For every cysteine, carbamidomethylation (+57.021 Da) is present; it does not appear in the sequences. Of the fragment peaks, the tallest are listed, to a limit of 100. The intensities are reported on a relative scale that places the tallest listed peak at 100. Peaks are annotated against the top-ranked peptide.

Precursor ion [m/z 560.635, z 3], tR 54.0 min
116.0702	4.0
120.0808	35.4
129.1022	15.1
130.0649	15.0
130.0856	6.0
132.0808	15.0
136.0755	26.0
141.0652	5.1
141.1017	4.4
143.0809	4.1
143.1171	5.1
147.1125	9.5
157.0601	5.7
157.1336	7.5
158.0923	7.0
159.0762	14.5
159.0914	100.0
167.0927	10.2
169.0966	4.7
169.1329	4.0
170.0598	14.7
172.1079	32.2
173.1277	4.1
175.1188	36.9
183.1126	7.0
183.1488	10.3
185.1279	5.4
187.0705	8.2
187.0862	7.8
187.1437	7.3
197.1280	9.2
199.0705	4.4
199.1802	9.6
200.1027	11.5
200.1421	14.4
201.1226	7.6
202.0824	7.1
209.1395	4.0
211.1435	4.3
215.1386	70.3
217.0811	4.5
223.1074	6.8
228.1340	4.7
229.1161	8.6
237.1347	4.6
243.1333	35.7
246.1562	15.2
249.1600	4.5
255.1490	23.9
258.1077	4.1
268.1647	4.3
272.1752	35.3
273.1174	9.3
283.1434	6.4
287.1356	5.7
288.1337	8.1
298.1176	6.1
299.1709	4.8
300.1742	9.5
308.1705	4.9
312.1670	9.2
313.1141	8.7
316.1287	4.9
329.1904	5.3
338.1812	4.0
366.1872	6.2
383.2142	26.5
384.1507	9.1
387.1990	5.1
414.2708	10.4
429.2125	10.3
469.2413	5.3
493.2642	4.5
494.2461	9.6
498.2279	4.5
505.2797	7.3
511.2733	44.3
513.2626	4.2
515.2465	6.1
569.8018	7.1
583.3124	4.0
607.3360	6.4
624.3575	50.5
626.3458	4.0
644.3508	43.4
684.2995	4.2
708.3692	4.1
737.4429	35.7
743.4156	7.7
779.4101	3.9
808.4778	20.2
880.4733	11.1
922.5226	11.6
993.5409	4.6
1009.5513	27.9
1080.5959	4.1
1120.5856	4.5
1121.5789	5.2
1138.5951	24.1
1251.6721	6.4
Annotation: 157.1336: internal AL-CO, 158.0923: y1-NH3, 159.0914: imm W, 175.1188: y1, 185.1279: internal AL, 199.0705: internal ES-H2O, 202.0824: internal SN, 215.1386: a2, 217.0811: internal ES, 243.1333: b2, 246.1562: y2, 273.1174: internal SNA, 288.1337: internal EW-CO, 298.1176: internal EW-H2O, 299.1709: internal NAL, 316.1287: internal EW, 366.1872: y3-NH3, 383.2142: y3, 429.2125: b3, 493.2642: y4-H2O, 494.2461: y4-NH3, 505.2797: y9++, 511.2733: y4, 569.8018: y10++, 607.3360: y5-NH3, 624.3575: y5, 626.3458: y11++, 737.4429: y6, 808.4778: y7, 922.5226: y8, 1009.5513: y9, 1120.5856: y10-H2O, 1121.5789: y10-NH3, 1138.5951: y10, 1251.6721: y11
Putative IDs:
#1 LEWLESNALIQHAR: very strong
Modified residues: none | Theoretical neutral mass: 1678.8791 Da | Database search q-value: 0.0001 | Protein match: DEAD/DEAH box helicase (ECs_5260, Q8XC75) | Location: 1038-1051 | Measured neutral mass: 1678.883 Da | Residues whose order the peaks leave open: L1-E2

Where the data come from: The specimen is from Escherichia coli. The peptides come from proteins digested with trypsin. MS/MS on Q Exactive, fragmentation by HCD.